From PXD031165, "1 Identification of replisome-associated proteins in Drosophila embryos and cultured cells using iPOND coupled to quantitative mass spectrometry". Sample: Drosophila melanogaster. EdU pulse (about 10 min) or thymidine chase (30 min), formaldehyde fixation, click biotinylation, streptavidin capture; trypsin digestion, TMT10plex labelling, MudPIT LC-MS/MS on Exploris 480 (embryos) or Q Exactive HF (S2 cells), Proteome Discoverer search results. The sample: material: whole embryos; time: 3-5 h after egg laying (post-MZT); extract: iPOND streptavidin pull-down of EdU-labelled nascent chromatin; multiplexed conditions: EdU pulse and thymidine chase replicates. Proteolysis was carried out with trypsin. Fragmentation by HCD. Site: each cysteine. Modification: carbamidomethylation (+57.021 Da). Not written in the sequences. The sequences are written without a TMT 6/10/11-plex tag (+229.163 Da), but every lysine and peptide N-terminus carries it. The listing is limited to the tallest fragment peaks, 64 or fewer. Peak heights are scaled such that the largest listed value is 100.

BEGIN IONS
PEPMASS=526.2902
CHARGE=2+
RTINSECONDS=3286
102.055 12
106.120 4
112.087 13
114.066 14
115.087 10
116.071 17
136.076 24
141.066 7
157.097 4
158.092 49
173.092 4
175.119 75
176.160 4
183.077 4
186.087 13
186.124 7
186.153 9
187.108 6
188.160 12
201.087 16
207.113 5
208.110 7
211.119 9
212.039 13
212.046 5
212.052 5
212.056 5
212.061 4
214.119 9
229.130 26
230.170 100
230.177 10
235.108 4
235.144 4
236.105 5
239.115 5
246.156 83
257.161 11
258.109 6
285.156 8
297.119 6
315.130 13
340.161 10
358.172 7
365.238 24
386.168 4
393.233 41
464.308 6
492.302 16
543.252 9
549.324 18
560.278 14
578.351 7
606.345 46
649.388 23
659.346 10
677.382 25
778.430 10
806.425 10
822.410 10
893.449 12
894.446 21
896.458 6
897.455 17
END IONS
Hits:
1. YVNEAAR (toss-up)
2. YNVEAAR (long shot)
The order of two neighbouring residues is in doubt.
Peak identities under the best match: 175.119 is y(1); 246.156 is y(2); 560.278 is y(5); 659.346 is y(6); 393.233 is b(1); 492.302 is b(2); 606.345 is b(3); 806.425 is b(5); 158.092 is y(1)-NH3; 229.130 is y(2)-NH3; 543.252 is y(5)-NH3; 365.238 is a(1); 464.308 is a(2); 578.351 is a(3); 778.430 is a(5); 173.092 is int. EA-CO; 183.077 is int. EA-H2O; 186.124 is int. VN-CO; 201.087 is int. EA; 214.119 is int. VN; 297.119 is int. NEA-H2O; 315.130 is int. NEA; 386.168 is int. NEAA; 102.055 is imm. E; 112.087 is imm. R-NH3; 136.076 is imm. Y; 230.170 is tag ion